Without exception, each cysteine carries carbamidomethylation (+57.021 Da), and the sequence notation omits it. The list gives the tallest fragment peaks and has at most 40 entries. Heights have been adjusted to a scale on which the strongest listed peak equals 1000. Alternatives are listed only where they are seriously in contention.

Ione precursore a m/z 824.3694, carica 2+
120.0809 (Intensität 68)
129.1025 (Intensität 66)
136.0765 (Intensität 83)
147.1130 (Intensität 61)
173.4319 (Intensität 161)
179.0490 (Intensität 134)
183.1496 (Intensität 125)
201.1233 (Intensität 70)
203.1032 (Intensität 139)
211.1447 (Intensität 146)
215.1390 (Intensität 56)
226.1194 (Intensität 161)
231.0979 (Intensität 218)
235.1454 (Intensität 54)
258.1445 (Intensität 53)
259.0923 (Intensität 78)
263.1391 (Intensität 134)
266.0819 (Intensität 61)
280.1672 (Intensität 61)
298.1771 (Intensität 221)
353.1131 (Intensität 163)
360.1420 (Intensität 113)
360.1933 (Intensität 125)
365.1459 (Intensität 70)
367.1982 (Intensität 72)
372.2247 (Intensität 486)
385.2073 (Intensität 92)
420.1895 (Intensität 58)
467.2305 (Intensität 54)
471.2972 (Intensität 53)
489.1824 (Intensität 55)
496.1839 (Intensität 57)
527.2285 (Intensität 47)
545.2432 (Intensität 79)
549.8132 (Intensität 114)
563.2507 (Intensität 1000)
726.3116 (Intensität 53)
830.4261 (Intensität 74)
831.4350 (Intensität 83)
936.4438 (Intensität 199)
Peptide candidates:
#1 TEEEVDDPMMVPQK | 99%
Modified residues: none; Molecular formula: C68H110N16O27S2; Precursor error: +4.5 ppm; Explained intensity: 25%; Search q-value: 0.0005; Observed mass: 1646.724 Da; Order not fixed by the main ion series: T1-E2, V5-D7, P8-M10, P12-Q13
What each peak is: y3 at 372.22, b2 at 231.10, a2 at 203.10, b3 at 360.14, y7 at 830.43, y1-H2O at 129.10, y1 at 147.11, b4 at 489.18, y4 at 471.30, y2-NH3 at 258.14

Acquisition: The sample was prepared from Arabidopsis thaliana. Anti-FLAG affinity purification of Pol V from T87 cells, anion exchange, filter-aided urea/IAA processing, trypsin digestion; C18 nanoLC 60 min gradient, Q Exactive data-dependent top 10 HCD. Sample details: strain: T87 cell line; material: cultured cells; genotype: stably expressing 3xFLAG-10xHis-NRPE1 and GFP; extract: anti-FLAG affinity purified Pol V complex; medium: JPL3 medium. The digest was prepared with trypsin. How were the spectra acquired? On Q Exactive, using HCD.